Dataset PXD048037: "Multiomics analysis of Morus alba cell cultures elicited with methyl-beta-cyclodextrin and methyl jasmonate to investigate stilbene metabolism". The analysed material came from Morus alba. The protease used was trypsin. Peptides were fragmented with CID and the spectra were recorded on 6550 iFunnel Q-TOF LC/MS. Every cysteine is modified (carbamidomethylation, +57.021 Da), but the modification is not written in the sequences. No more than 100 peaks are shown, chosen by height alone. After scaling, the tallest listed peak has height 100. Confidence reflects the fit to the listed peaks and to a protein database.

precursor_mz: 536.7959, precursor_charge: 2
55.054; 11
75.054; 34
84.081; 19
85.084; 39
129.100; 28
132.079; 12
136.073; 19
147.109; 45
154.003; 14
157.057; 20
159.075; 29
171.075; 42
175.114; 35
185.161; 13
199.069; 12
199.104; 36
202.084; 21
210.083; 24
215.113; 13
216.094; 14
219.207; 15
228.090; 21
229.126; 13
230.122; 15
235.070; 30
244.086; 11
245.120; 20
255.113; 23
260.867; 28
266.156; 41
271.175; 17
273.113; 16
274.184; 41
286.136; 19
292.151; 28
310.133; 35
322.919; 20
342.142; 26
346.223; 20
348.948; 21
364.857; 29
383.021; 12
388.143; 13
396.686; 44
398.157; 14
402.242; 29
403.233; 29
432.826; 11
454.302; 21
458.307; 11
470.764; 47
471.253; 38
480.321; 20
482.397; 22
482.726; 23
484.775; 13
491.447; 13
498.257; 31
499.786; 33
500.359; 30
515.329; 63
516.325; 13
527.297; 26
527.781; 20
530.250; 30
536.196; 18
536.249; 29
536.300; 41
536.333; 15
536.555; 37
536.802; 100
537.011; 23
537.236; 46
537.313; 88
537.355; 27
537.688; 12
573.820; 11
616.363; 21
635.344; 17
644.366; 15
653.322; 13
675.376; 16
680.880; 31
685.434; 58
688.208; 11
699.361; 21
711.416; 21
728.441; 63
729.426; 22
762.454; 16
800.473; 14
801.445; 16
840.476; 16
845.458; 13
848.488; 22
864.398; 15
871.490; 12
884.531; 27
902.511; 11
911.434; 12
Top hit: GGSADGILQVR - 0.90
Formula: C44H77N15O16
Calculated monoisotopic mass: 1071.5673 Da
Precursor mass error: +9.3 ppm
Intensity explained: 17%
Cleavages seen: 6 of 10
Protein match: Uncharacterized calcium-binding protein (L484_024866, W9QWW3)
Location: 620-630
Observed mass: 1071.577 Da
Identified fragments: 515.33: y4; 685.43: y6; 470.76: y9-H2O 2+; 274.18: y2; 471.25: y9-NH3 2+; 402.24: y3; 255.11: b4-H2O; 202.08: b3; 527.78: p-H2O 2+; 245.12: a4; 273.11: b4; 800.47: y7; 653.32: b8-H2O; 388.14: b5; 871.49: y8